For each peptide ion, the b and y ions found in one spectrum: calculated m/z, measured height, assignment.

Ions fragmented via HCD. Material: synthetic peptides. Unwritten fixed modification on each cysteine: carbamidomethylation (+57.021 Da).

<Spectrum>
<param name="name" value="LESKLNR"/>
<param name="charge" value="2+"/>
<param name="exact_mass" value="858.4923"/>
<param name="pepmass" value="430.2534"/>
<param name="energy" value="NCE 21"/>
<Mz>175.119 243.134 289.162 309.190 330.166 373.711 402.246 458.261 530.341 571.345 617.373 746.416</Mz>
<intensity>10 45 5 75 6 24 27 2 10 2 100 15</intensity>
<assignment>"y1+" "b2+" "y2+" "y5++" "b3+" "y6++" "y3+" "b4+" "y4+" "b5+" "y5+" "y6+"</assignment>
</Spectrum>

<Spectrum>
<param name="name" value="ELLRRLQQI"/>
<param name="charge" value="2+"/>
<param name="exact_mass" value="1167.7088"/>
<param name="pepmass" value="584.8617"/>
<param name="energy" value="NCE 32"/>
<Mz>243.134 260.160 334.714 391.256 407.256 455.285 463.798 512.319 519.314 520.340 657.404 668.420 781.504 909.563</Mz>
<intensity>54 22 12 11 5 39 28 7 51 100 17 7 4 44</intensity>
<assignment>"b2+" "y2+" "b5++" "b6++" "y6++" "b7++" "y7++" "b4+" "b8++" "y8++" "y5+" "b5+" "b6+" "b7+"</assignment>
</Spectrum>

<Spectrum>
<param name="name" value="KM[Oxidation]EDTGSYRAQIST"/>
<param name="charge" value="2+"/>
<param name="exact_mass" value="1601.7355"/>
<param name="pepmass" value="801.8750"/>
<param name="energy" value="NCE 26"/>
<Mz>120.066 207.098 276.138 320.182 405.180 448.240 519.277 520.207 542.740 621.255 642.288 675.378 678.276 698.830 737.828 742.346 765.308 838.442 925.474 982.495 1083.543 1155.510 1198.570 1283.568 1327.612 1474.648</Mz>
<intensity>3 9 25 5 9 3 3 40 3 8 50 8 6 100 16 63 4 12 10 37 59 5 21 4 37 11</intensity>
<assignment>"y1+" "y2+" "b2+" "y3+" "b3+" "y4+" "y5+" "b4+" "b9++" "b5+" "b11++" "y6+" "b6+" "b12++" "y13++" "b13++" "b7+" "y7+" "y8+" "y9+" "y10+" "b10+" "y11+" "b11+" "y12+" "y13+"</assignment>
</Spectrum>

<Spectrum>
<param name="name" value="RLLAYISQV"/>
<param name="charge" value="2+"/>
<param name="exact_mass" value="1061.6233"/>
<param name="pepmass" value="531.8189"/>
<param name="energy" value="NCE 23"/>
<Mz>118.086 246.145 309.192 333.177 365.734 383.277 409.250 446.261 454.314 473.279 609.324 617.377 680.361 730.461 817.493 945.552</Mz>
<intensity>8 15 2 20 20 4 16 4 11 3 2 57 1 100 39 25</intensity>
<assignment>"y1+" "y2+" "b5++" "y3+" "b6++" "b3+" "b7++" "y4+" "b4+" "b8++" "y5+" "b5+" "y6+" "b6+" "b7+" "b8+"</assignment>
</Spectrum>

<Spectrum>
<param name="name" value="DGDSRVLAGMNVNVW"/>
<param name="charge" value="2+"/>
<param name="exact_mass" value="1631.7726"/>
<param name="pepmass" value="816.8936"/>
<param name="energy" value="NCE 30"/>
<Mz>173.056 205.097 288.083 304.166 418.208 436.217 501.737 531.216 558.759 608.293 630.284 631.320 665.314 714.849 743.368 759.380 814.405 871.427 1002.467 1116.510 1215.579 1329.622 1428.690</Mz>
<intensity>3 72 4 50 6 9 13 15 71 77 21 5 14 100 65 2 68 32 54 71 36 46 13</intensity>
<assignment>"b2+" "y1+" "b3+" "y2+" "y3+" "b9++" "b10++" "b5+" "b11++" "b12++" "b6+" "y5+" "b13++" "b14++" "b7+" "y14++" "b8+" "b9+" "b10+" "b11+" "b12+" "b13+" "b14+"</assignment>
</Spectrum>

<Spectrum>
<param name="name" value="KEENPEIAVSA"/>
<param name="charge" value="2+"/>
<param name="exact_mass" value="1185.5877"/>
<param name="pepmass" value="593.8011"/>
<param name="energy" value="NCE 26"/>
<Mz>177.087 258.145 276.155 347.193 364.167 387.187 420.709 456.227 501.230 505.761 549.277 686.372 727.326 840.410 911.447 1010.515</Mz>
<intensity>79 7 10 3 8 2 26 48 5 12 13 3 21 41 100 78</intensity>
<assignment>"y2+" "b2+" "y3+" "y4+" "b6++" "b3+" "b7++" "b8++" "b4+" "b9++" "b10++" "y7+" "b6+" "b7+" "b8+" "b9+"</assignment>
</Spectrum>

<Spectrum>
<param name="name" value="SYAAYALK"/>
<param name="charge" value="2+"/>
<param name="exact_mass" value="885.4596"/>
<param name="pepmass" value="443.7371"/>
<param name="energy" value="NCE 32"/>
<Mz>147.113 251.103 260.197 322.140 494.297 565.334 636.372</Mz>
<intensity>59 42 41 11 23 36 100</intensity>
<assignment>"y1+" "b2+" "y2+" "b3+" "y4+" "y5+" "y6+"</assignment>
</Spectrum>

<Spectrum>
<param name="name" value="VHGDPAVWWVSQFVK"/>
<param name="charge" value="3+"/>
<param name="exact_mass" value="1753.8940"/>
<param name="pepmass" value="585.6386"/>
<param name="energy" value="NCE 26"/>
<Mz>147.113 237.135 246.181 253.622 289.140 294.156 338.674 354.208 393.250 409.183 431.714 447.248 506.236 521.308 524.754 540.287 574.288 577.273 608.340 617.804 676.341 681.833 707.409 755.367 862.421 893.488 1048.500 1079.567 1147.568 1178.636</Mz>
<intensity>11 6 5 1 2 1 3 3 7 11 8 6 4 6 6 13 3 48 61 1 100 1 82 2 57 60 9 20 1 1</intensity>
<assignment>"y1+" "b2+" "y2+" "b5++" "b6++" "b3+" "b7++" "y6++" "y3+" "b4+" "b8++" "y7++" "b5+" "y4+" "b9++" "y8++" "b10++" "b6+" "y5+" "b11++" "b7+" "b12++" "y6+" "b13++" "b8+" "y7+" "b9+" "y8+" "b10+" "y9+"</assignment>
</Spectrum>

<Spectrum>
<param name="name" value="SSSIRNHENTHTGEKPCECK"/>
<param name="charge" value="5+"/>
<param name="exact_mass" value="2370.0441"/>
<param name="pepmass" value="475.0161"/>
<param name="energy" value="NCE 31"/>
<Mz>147.113 175.071 307.143 347.138 370.164 391.699 411.186 415.850 421.866 436.186 449.532 456.220 487.547 504.218 513.242 530.561 554.742 560.268 563.765 576.247 596.217 614.262 623.271 632.295 645.331 666.295 673.795 693.269 730.816 795.338 821.364 1007.428 1108.476</Mz>
<intensity>12 45 46 56 5 5 11 14 4 10 5 11 14 42 12 11 100 4 18 5 17 19 31 4 8 7 11 86 15 6 5 6 4</intensity>
<assignment>"y1+" "b2+" "y2+" "y5++" "y9+++" "b7++" "y6++" "y10+++" "b11+++" "y3+" "y11+++" "b8++" "y12+++" "y8++" "b9++" "y13+++" "y9++" "b15+++" "b10++" "y14+++" "y4+" "y15+++" "y10++" "b11++" "b6+" "y16+++" "y11++" "y5+" "y12++" "y13++" "y6+" "y8+" "y9+"</assignment>
</Spectrum>

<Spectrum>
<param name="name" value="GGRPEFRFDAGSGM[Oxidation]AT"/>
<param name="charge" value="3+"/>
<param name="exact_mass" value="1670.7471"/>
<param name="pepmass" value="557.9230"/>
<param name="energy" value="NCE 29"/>
<Mz>120.066 191.103 271.151 400.712 497.247 531.759 567.278 595.789 639.305 667.815 741.333 776.852</Mz>
<intensity>24 14 5 2 8 20 3 6 7 100 77 22</intensity>
<assignment>"y1+" "y2+" "b3+" "b7++" "b5+" "b9++" "b10++" "b11++" "b12++" "b13++" "b14++" "b15++"</assignment>
</Spectrum>

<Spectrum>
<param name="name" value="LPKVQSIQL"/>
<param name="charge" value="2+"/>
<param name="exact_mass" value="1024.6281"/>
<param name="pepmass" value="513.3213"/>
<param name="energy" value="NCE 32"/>
<Mz>132.102 211.144 260.160 283.687 327.203 339.239 383.745 408.253 438.307 447.774 456.779 460.277 566.366 588.335 653.398 687.404 766.482 815.499 894.541 912.551</Mz>
<intensity>41 12 45 1 15 11 9 3 19 11 13 2 27 2 100 1 89 13 21 25</intensity>
<assignment>"y1+" "b2+" "y2+" "b5++" "b6++" "b3+" "b7++" "y7++" "b4+" "b8++" "y8++" "y4+" "b5+" "y5+" "b6+" "y6+" "b7+" "y7+" "b8+" "y8+"</assignment>
</Spectrum>

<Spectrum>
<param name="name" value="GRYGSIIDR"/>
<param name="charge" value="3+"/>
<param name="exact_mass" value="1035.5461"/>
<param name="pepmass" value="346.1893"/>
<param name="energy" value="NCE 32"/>
<Mz>175.119 202.119 214.130 290.146 377.193 403.230 434.215 516.314 521.247 603.346 634.331</Mz>
<intensity>80 2 14 54 4 100 11 8 53 2 6</intensity>
<assignment>"y1+" "y3++" "b2+" "y2+" "b3+" "y3+" "b4+" "y4+" "b5+" "y5+" "b6+"</assignment>
</Spectrum>

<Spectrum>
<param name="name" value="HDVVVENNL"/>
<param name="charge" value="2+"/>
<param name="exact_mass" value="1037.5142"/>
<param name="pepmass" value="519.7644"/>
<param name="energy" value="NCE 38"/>
<Mz>132.102 226.119 246.145 253.093 352.162 451.230 550.298 679.341 793.384 907.427</Mz>
<intensity>19 1 4 56 65 100 32 13 4 2</intensity>
<assignment>"y1+" "b4++" "y2+" "b2+" "b3+" "b4+" "b5+" "b6+" "b7+" "b8+"</assignment>
</Spectrum>